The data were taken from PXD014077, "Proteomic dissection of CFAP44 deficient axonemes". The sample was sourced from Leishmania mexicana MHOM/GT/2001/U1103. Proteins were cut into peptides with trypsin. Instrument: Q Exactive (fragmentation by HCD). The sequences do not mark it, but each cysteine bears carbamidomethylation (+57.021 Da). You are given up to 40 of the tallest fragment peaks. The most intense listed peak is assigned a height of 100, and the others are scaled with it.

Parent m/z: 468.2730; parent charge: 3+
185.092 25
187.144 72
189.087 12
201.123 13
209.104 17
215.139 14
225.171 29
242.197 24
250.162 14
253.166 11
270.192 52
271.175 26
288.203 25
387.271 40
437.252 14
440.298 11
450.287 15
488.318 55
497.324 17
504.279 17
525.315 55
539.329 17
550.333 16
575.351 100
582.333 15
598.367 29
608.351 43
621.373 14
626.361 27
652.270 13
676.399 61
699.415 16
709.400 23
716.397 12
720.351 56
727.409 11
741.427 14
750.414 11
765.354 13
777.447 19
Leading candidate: RIPTGTTTSTVIR
How sure: 0.99
Lower-ranked matches: none close
PTMs: none | Formula: C59H107N19O20 | Precursor neutral mass: 1401.797 Da | Order not fixed by the main ion series: R1-I2, P3-G5, I12-R13
Ions assigned: 189.087 [internal TS], 201.123 [internal TV], 242.197 [a2], 253.166 [b2-NH3], 270.192 [b2], 271.175 [y2-NH3], 288.203 [y2], 387.271 [y3], 450.287 [b4-H2O], 488.318 [y4], 525.315 [b5], 575.351 [y5], 598.367 [a6], 608.351 [b6-H2O], 626.361 [b6], 676.399 [y6], 699.415 [a7], 709.400 [b7-H2O], 727.409 [b7], 777.447 [y7]